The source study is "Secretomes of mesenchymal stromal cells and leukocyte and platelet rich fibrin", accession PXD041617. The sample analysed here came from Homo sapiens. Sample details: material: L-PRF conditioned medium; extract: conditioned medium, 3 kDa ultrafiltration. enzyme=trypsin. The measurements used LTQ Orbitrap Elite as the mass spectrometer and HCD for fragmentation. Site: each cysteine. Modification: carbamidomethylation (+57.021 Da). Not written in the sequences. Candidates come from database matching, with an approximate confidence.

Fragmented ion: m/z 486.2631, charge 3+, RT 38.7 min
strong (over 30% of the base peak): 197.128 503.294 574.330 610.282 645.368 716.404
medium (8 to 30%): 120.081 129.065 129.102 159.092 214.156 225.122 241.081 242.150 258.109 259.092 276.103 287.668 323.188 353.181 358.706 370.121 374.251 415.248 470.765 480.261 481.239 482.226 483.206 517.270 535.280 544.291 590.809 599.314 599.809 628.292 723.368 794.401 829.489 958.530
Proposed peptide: QLQEELAAAERAK - firm, 99%
Mods: none
Formula: C61H105N19O22
Mass error: -0.5 ppm
Share of listed intensity explained: 82%
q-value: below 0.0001
Protein: Myosin-9 (MYH9, P35579)
Taxon: Homo sapiens
Observed mass: 1455.767 Da
Termini: one end was not made by the enzyme
Fragment annotation: 645.368 (y(6)), 716.404 (y(7)), 574.330 (y(5)), 610.282 (b(5)-H2O), 503.294 (y(4)), 599.809 (y(11)-NH3++), 323.188 (y(6)++), 723.368 (b(6)-H2O), 129.102 (y(1)-H2O), 358.706 (y(7)++), 214.156 (a(2)), 599.314 (y(11)-H2O++), 829.489 (y(8)), 353.181 (b(3)-NH3), 241.081 (int(EE-H2O)), 481.239 (b(4)-H2O), 628.292 (b(5)), 225.122 (b(2)-NH3), 482.226 (b(4)-NH3), 242.150 (b(2)), 794.401 (b(7)-H2O), 259.092 (int(EE)), 470.765 (y(9)-H2O++), 480.261 (p-H2O+++), 374.251 (y(3)), 258.109 (int(QE)), 535.280 (y(10)-H2O++), 287.668 (y(5)++), 958.530 (y(9)), 544.291 (y(10)++), 415.248 (y(8)++)